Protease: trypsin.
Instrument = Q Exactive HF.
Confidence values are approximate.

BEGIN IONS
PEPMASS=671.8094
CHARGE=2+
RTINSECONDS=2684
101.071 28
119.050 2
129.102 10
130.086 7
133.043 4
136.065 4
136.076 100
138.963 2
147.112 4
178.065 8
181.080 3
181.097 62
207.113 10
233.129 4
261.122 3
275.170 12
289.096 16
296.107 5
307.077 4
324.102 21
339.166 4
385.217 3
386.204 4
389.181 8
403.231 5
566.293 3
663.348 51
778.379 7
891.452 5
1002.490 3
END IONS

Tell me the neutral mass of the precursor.
1341.604 Da, the result of (m/z minus 1.00728) times 2.

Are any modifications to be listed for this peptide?
Yes. To report: carbamidomethylation on C2.

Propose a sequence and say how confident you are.
  YC[+57.0215]QLDPYQGAK (0.99)

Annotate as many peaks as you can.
{"immonium Y": 136.076, "y6+": 663.348, "immonium Q": 101.071, "b2+": 324.102, "C[+57.0215]Q internal": 289.096, "y3+": 275.170, "y1-H2O+": 129.102, "PYQ internal": 389.181, "y1-NH3+": 130.086, "y7+": 778.379, "y8+": 891.452, "a2+": 296.107, "y4+": 403.231, "immonium C(cam)": 133.043, "PY-CO internal": 233.129, "y1+": 147.112, "y4-NH3+": 386.204, "y4-H2O+": 385.217, "y9-NH3+": 1002.490, "PY internal": 261.122, "y5+": 566.293}

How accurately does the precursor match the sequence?
Computed m/z 671.8084, giving +1.4 ppm error.

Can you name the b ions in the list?
b2.

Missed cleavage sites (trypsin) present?
Count: 0.